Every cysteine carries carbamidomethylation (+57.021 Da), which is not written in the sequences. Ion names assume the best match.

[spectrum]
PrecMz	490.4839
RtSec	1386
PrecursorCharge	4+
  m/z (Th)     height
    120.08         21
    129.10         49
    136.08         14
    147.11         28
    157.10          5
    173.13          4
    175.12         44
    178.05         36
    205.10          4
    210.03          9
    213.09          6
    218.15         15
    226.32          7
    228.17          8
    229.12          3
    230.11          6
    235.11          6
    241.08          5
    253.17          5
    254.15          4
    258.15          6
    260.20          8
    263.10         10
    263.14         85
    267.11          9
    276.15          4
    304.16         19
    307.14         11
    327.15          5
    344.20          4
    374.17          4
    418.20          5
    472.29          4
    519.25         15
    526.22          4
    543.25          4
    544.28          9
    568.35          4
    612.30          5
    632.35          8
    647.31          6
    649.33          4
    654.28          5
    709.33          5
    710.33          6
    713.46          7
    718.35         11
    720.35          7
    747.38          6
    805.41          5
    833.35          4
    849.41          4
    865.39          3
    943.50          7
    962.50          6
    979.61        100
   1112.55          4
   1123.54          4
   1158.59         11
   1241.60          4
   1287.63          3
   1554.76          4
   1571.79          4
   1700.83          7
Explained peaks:
mz,ion
175.12,y1
304.16,y2
1158.59,y9
544.28,y8^2
1700.83,y13
654.28,b5-H2O
241.08,b2-H2O
526.22,b4-H2O
1554.76,y12-NH3
1571.79,y12
1287.63,y10
Assignment: EEERQEALRQQEEER, 99%
Modified residues: none
Calculated monoisotopic mass: 1957.9090 Da
Precursor mass error: -1.3 ppm
Matched intensity: 16%
Cleavages seen: 7 of 14
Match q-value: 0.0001
Source protein: Complexin-2 (Cplx2, P84087)
Position in protein: 34-48
Taxon: Rattus norvegicus
Measured neutral mass: 1957.906 Da
Residues the ladder does not order: R4-Q5, L8-E13

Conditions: Origin (species): Rattus norvegicus. The sample: strain: Brown Norway; material: visual cortex. The protease used was trypsin. The spectra were recorded on Orbitrap Exploris 480.